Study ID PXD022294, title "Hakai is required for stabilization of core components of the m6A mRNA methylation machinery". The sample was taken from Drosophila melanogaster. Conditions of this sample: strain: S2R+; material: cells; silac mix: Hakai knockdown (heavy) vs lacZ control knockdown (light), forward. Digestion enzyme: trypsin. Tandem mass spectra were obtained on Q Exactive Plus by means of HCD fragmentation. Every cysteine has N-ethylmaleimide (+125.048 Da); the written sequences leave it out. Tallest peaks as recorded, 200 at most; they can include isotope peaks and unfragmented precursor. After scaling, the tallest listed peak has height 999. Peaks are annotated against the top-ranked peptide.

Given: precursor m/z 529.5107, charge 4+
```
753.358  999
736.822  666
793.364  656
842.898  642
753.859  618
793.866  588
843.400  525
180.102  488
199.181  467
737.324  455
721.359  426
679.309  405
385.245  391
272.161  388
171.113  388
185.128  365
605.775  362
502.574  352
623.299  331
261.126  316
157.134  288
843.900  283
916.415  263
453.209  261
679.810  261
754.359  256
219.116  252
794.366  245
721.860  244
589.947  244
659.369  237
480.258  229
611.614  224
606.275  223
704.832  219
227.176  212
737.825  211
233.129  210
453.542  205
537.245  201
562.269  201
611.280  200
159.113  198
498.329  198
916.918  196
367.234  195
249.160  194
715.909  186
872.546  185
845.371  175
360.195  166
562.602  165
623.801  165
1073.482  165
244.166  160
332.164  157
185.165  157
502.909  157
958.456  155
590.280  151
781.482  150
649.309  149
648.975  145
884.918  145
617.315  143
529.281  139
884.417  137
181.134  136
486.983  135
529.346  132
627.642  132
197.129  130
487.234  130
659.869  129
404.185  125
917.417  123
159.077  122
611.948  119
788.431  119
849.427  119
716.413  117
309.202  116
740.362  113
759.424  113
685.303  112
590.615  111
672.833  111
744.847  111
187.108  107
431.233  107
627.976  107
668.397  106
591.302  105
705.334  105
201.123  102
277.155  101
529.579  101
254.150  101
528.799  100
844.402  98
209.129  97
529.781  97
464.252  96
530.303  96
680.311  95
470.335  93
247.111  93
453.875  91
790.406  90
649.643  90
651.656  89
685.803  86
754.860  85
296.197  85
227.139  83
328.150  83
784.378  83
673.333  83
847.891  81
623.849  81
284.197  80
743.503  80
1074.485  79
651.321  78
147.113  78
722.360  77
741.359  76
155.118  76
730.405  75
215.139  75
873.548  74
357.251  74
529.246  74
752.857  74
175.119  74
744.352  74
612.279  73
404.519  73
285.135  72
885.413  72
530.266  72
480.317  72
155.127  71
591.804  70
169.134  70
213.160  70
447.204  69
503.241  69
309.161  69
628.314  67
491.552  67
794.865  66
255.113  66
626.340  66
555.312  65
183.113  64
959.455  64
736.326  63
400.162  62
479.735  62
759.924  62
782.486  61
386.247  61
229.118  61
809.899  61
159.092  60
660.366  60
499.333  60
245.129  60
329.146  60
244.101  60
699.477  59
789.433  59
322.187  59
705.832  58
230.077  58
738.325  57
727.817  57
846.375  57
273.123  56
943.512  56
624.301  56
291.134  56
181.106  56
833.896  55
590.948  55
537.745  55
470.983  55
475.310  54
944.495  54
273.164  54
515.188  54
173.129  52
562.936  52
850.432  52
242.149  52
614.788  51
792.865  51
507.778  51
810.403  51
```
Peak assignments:
y1 +R(+10.01) 185.13
y2 +H 322.19
y4 +GT 480.26
y5 +H 617.32
y5++ 309.16
y6 +C 845.37
y7 +I 958.46
y7++ 479.74
y8 +D 1073.48
y8++ 537.25
y9++ +H 605.78
y9+++ 404.19
y10++ +F 679.31
y10+++ 453.21
y11++ +D 736.82
y11+++ 491.55
y12++ +I 793.36
y13++ +V 842.90
y13+++ 562.27
y14++ +M(+15.99) 916.42
y14+++ 611.28
y15+++ +L 648.98
y15++++ 486.98
b2 +VA 171.11
b3 +L 284.20
b4 +M(+15.99) 431.23
y11-H2O++ 727.82
y13-H2O++ 833.90
y14-CH4SO++ 884.42
b4-CH4SO 367.23
internal-ALM(+15.99) 332.16
internal-LM(+15.99)V 360.20
internal-DFH 400.16
internal-DFHD 515.19
y9+++ 13C 404.52
y10+++ 13C 453.54
y10+++ 13C2 453.88
y15++++ 13C 487.23
y8++ 13C 537.75
y13+++ 13C 562.60
y13+++ 13C2 562.94
y9++ 13C 606.28
y14+++ 13C 611.61
y14+++ 13C2 611.95
y14+++ 13C3 612.28
y15+++ 13C 649.31
y15+++ 13C2 649.64
y10++ 13C 679.81
y10++ 13C2 680.31
y11++ 13C 737.32
y11++ 13C2 737.83
y11++ 13C3 738.33
y12++ 13C 793.87
y12++ 13C2 794.37
y12++ 13C3 794.87
y13++ 13C 843.40
y13++ 13C2 843.90
y13++ 13C3 844.40
y6 13C 846.38
y14-CH4SO++ 13C 884.92
y14-CH4SO++ 13C2 885.41
y14++ 13C 916.92
y14++ 13C2 917.42
y7 13C 959.46
y8 13C 1074.49
Top hit: VALM(+15.99)VIDFHDICHGTHR(+10.01)
Probability correct: 99%
Elemental formula: C86[13C]6H141N23[15N]4O26S2
Theoretical neutral mass: 2114.0065 Da
Share of listed intensity explained: 42%
Bond coverage: 14 of 16
Precursor neutral mass: 2114.014 Da